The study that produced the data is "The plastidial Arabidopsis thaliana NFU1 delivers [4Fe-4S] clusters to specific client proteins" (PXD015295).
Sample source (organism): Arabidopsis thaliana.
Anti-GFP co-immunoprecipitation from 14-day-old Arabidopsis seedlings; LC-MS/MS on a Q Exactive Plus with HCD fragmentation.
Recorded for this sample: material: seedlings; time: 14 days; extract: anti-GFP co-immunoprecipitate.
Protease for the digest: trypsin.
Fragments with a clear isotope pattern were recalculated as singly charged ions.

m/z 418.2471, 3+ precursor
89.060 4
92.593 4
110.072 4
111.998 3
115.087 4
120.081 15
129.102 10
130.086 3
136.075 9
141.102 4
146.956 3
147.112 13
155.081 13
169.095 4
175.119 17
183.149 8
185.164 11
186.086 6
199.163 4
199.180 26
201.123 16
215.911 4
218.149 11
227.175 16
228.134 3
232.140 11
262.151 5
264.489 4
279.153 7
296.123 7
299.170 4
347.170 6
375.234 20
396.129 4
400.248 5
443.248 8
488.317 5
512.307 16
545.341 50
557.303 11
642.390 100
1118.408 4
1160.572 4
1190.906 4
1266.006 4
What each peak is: y1 +R = 175.119, y2 +S = 262.151, y3 +I = 375.234, y4 +I = 488.317, y5 +G = 545.341, y6 +P = 642.390, b2 +LI = 227.175, b4 +ES = 443.248, a2 = 199.180, internal PA-28 = 141.102, internal PG = 155.081, internal PA = 169.095, internal IS = 201.123
Peptide call: LIESPAPGIISR
Est. probability: 0.99
Competing matches: n/a
PTMs: none; Elemental formula: C56H97N15O17; Monoisotopic mass: 1251.7187 Da; Error: +0.6 ppm